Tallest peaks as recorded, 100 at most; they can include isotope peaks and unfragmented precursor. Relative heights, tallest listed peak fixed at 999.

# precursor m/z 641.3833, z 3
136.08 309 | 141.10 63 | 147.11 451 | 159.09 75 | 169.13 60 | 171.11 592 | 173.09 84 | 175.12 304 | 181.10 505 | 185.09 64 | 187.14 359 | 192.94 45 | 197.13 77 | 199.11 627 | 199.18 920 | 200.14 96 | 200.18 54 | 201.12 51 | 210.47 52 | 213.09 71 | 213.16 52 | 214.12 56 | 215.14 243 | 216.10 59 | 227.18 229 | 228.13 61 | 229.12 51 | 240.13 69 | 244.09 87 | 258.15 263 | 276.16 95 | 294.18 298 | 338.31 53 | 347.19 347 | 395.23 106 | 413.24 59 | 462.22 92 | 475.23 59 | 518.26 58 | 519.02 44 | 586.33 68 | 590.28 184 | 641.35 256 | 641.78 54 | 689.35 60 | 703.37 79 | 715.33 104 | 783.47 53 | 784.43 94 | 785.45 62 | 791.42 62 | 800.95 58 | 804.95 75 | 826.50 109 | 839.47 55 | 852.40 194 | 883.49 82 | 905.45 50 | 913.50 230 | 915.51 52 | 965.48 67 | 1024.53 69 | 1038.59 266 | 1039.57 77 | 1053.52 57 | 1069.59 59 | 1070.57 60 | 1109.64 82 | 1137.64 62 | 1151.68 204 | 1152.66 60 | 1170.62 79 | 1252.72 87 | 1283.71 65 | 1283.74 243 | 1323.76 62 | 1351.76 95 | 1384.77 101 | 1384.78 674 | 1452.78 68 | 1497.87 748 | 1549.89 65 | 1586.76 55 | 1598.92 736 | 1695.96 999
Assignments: 147.11 y1, 276.16 y2, 347.19 y3, 462.22 y4, 590.28 y6, 703.37 y7, 913.50 y9, 1069.59 y10, 1283.74 y12, 1384.78 y13, 1497.87 y14, 1598.92 y15, 1695.96 y16, 227.18 b2, 258.15 y2-H2O, 199.18 a2, 171.11 int. LG, 181.10 int. PT-H2O, 187.14 int. TI-CO, 197.13 int. TI-H2O, 199.11 int. PT, 215.14 int. TI, 244.09 int. GAD, 200.18 a2 13C
ID: LLPTITITRPILGADAEK, 0.99
Chemical formula: C87H152N22O26 | Mass error: +1.7 ppm | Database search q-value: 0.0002 | Precursor neutral mass: 1921.128 Da

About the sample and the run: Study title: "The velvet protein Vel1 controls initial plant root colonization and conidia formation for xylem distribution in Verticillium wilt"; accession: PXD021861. Organism: Verticillium dahliae JR2. The proteins underwent trypsin digestion. Spectrometer: Q Exactive HF. Fragment peaks have been charge-reduced to 1+ wherever their charge could be determined.